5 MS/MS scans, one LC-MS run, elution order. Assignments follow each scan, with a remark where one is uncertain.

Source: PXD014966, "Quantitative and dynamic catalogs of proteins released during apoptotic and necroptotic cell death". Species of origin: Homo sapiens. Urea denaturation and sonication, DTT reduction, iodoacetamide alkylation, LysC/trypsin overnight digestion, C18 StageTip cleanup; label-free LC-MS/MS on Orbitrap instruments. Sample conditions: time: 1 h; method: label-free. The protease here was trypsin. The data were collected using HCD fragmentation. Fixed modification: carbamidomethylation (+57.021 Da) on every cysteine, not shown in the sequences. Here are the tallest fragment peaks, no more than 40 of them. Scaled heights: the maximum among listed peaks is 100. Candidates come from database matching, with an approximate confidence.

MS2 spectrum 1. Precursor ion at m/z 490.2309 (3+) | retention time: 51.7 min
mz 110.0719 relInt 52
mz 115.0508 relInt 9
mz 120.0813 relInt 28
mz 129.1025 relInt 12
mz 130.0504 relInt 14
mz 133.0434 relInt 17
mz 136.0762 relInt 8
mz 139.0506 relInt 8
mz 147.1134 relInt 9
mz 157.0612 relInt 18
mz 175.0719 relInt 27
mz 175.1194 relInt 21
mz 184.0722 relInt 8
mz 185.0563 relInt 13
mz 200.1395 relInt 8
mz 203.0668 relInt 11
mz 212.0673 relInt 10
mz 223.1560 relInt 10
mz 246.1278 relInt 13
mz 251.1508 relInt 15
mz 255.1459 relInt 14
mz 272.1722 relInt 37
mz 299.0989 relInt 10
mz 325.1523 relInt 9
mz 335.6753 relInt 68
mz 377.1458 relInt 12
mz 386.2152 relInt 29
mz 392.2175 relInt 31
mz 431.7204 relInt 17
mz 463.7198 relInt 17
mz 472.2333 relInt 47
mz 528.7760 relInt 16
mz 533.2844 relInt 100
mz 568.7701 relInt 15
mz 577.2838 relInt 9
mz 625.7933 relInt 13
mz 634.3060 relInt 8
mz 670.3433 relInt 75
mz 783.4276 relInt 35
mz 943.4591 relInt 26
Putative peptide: D(-h2o)SNNLCLHFNPR
Conf.: 0.55
Alternatives: DS(-h2o)NNLCLHFNPR (0.20)
Positional isomers that this scan does not fully resolve.
Peak annotations, assuming the first:
110.0719 H immonium
120.0813 F immonium
133.0434 C(cam) immonium
157.0612 a2
175.1194 y1
185.0563 b2
223.1560 internal-LH-CO
251.1508 internal-LH
255.1459 y2-NH3
272.1722 y2
299.0989 b3
335.6753 y5(2+)
386.2152 y3
392.2175 y6(2+)
463.7198 y7-NH3(2+)
472.2333 y7(2+)
528.7760 y8(2+)
533.2844 y4
577.2838 y9-NH3(2+)
634.3060 y10-NH3(2+)
670.3433 y5
783.4276 y6
943.4591 y7

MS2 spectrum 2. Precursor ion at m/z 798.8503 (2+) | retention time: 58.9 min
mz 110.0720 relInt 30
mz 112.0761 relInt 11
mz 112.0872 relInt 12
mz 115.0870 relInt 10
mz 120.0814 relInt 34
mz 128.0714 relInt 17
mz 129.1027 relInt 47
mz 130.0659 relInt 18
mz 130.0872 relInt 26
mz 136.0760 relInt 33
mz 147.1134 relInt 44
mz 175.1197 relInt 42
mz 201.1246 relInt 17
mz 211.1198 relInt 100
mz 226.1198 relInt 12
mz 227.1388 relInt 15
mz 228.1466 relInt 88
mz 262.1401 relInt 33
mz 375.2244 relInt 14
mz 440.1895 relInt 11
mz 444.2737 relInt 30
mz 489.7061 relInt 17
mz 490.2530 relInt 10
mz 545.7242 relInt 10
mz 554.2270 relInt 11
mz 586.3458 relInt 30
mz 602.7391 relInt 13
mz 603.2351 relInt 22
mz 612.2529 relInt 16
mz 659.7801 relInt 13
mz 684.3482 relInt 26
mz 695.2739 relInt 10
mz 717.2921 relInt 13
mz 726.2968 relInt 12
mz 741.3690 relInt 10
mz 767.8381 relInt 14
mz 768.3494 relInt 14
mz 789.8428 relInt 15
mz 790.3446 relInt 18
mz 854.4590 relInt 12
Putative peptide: ARPFPDGLAEDIDK + an iron(III) ion in place of three protons (+52.911 Da) (site open)
Conf.: 0.90
Organism: Homo sapiens
Peak annotations:
112.0872 R-NH3 immonium
120.0814 F immonium
129.1027 y1-H2O
130.0872 y1-NH3
147.1134 y1
211.1198 b2-NH3
228.1466 b2
262.1401 y2
375.2244 y3
490.2530 y4
554.2270 b10(2+)
602.7391 b11-H2O(2+)
684.3482 b6
741.3690 b7
789.8428 p-H2O(2+)
790.3446 p-NH3(2+)
854.4590 b8

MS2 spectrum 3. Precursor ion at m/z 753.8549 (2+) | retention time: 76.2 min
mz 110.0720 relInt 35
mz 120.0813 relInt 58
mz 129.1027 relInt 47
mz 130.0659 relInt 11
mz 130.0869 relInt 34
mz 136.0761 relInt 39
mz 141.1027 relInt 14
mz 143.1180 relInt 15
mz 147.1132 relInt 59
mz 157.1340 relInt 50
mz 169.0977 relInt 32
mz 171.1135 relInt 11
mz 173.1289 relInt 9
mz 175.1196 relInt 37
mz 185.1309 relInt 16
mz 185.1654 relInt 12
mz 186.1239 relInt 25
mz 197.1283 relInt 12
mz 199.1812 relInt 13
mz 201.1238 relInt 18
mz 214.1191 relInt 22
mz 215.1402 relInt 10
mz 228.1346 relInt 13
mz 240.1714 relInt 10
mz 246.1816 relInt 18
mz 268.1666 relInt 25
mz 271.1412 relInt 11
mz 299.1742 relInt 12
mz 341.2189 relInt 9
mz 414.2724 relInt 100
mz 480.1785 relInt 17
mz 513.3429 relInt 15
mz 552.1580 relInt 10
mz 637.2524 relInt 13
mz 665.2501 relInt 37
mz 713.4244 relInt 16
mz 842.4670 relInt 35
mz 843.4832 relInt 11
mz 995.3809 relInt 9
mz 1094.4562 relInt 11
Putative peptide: NVGLDIEAEVPAVK, carrying an iron(III) ion in place of three protons (+52.911 Da) at an undetermined site
Conf.: 0.90
Organism: Homo sapiens
Peak annotations:
129.1027 y1-H2O
130.0869 y1-NH3
141.1027 internal-PA-CO
143.1180 internal-GL-CO
147.1132 y1
169.0977 internal-PA
171.1135 internal-GL
186.1239 a2
197.1283 internal-VP
214.1191 b2
246.1816 y2
268.1666 internal-VPA
271.1412 b3
414.2724 y4
513.3429 y5
552.1580 b5
637.2524 a6
665.2501 b6
713.4244 y7
842.4670 y8

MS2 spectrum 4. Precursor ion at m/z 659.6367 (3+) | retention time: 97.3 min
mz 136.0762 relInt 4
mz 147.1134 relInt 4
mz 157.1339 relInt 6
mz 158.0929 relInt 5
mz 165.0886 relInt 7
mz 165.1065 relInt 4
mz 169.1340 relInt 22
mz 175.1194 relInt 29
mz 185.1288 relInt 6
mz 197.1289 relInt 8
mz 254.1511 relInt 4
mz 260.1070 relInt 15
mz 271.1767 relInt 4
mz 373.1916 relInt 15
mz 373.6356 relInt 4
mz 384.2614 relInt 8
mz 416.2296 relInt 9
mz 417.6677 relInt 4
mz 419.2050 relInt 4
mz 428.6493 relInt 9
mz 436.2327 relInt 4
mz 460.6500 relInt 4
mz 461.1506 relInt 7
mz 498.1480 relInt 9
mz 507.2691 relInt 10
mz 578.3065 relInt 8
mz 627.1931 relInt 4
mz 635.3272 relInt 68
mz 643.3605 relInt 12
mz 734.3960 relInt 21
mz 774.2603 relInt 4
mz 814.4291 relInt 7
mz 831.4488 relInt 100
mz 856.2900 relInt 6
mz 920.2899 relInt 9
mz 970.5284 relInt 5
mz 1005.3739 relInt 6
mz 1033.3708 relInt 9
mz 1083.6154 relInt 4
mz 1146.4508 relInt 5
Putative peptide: LAMQEFM(ox)ILPVGAANFR, carrying an iron(III) ion in place of three protons (+52.911 Da) at an undetermined site
Conf.: 0.70
Alternatives: LAM(ox)QEFMILPVGAANFR with an iron(III) ion in place of three protons (+52.911 Da); the site is not settled (0.20)
Positional isomers that this scan does not fully resolve.
Organism: Homo sapiens
Peak annotations, assuming the first:
157.1339 a2
158.0929 y1-NH3
169.1340 internal-PV-CO
175.1194 y1
185.1288 b2
197.1289 internal-PV
254.1511 internal-PVG
260.1070 internal-MQ
416.2296 y8(2+)
419.2050 y3-NH3
436.2327 y3
507.2691 y4
578.3065 y5
635.3272 y6
734.3960 y7
814.4291 y8-NH3
831.4488 y8
856.2900 b7-CH4SO
920.2899 b7
1005.3739 a8
1033.3708 b8
1146.4508 b9

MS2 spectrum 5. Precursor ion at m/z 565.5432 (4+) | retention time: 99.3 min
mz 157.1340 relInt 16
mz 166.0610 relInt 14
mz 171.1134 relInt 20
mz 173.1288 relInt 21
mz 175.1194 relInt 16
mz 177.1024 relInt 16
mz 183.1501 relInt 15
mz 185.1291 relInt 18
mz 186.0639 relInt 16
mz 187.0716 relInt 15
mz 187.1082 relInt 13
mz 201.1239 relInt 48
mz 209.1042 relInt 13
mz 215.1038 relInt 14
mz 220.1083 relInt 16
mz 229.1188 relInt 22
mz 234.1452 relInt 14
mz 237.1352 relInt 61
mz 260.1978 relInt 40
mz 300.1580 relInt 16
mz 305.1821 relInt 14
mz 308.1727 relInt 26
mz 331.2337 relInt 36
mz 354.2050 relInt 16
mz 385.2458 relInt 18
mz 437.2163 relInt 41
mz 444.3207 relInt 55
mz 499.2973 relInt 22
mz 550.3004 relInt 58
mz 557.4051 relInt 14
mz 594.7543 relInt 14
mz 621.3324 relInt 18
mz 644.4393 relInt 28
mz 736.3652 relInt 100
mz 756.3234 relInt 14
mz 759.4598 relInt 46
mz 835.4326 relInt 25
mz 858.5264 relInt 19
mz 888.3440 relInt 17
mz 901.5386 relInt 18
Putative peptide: VHAELADVLTEAVVDSILAIK + an iron(III) ion in place of three protons (+52.911 Da) (site open)
Conf.: 0.90
Organism: Homo sapiens
Peak annotations:
157.1340 internal-LA-CO
171.1134 internal-AV
173.1288 internal-SI-CO
185.1291 internal-LA
187.1082 internal-VD-CO
201.1239 internal-SI
209.1042 internal-HA
215.1038 internal-VD
237.1352 b2
260.1978 y2
300.1580 internal-EAV
308.1727 b3
331.2337 y3
385.2458 internal-SILA
437.2163 b4
444.3207 y4
550.3004 b5
557.4051 y5
621.3324 b6
644.4393 y6
759.4598 y7
858.5264 y8
888.3440 b8